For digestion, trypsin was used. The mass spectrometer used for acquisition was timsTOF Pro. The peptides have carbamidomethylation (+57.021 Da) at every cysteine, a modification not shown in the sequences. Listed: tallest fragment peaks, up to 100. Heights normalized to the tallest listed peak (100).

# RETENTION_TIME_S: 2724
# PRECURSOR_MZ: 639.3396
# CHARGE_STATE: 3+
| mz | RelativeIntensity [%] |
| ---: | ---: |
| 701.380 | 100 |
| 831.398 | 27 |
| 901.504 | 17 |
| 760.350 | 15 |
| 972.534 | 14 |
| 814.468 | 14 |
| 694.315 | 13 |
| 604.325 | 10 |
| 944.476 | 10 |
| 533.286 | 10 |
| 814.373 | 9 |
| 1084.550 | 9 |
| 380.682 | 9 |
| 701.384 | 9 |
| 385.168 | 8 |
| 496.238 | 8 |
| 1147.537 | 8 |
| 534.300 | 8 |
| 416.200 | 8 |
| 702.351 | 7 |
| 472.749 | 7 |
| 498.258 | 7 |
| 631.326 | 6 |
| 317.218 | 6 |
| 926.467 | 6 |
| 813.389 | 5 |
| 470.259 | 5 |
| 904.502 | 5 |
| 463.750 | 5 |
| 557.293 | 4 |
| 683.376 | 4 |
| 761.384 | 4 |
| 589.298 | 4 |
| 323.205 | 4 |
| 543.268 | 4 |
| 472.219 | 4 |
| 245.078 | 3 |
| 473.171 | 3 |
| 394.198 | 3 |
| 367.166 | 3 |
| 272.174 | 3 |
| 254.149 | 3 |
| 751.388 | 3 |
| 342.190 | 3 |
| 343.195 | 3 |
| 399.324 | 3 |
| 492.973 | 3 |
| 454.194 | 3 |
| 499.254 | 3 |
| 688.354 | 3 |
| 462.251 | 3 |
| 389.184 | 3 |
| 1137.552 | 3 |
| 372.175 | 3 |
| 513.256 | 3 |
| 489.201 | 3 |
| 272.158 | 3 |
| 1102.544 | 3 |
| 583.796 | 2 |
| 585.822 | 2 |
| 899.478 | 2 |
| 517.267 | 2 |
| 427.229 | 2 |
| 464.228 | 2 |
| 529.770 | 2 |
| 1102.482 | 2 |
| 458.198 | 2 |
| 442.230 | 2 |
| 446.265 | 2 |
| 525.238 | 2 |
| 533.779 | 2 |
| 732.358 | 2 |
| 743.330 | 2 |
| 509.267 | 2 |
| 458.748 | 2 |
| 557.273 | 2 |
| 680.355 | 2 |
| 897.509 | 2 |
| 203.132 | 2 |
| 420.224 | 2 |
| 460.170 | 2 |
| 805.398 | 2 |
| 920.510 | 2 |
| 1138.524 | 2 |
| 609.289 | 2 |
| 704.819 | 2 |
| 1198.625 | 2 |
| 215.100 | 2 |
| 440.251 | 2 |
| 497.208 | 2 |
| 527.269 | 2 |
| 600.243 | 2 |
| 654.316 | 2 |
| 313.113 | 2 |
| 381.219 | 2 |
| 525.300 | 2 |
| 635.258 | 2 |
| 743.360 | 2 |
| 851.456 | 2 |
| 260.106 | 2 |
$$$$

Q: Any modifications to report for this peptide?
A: No modification to report.

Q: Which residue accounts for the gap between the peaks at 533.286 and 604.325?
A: Gap: 71.039 | Match: alanine (A) | Residue mass: 71.037

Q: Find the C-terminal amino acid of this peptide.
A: K, lysine.

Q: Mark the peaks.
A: 254.149 is int. PVG; 272.158 is int. LAS; 317.218 is y3; 342.190 is y7-H2O²⁺; 343.195 is int. ALAS; 385.168 is int. PASE; 442.230 is b5; 446.265 is y4; 498.258 is int. PASEL; 533.286 is y5; 534.300 is y11-H2O²⁺; 589.298 is b6; 604.325 is y6; 683.376 is y7-H2O; 701.384 is y7; 743.330 is b8-NH3; 760.350 is b8; 813.389 is b9-H2O; 814.373 is b9-NH3; 814.468 is y8; 831.398 is b9; 899.478 is y19-NH3²⁺; 901.504 is y9; 926.467 is b10-H2O; 944.476 is b10; 972.534 is y10; 1084.550 is b12-H2O; 1102.544 is b12; 1198.625 is b13-NH3

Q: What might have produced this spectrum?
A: TPVGSFNGALASLPASELGK - very strong

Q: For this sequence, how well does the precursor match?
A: With a calculated m/z of 639.3423, the error comes to -4.2 ppm.

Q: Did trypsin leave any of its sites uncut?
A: None.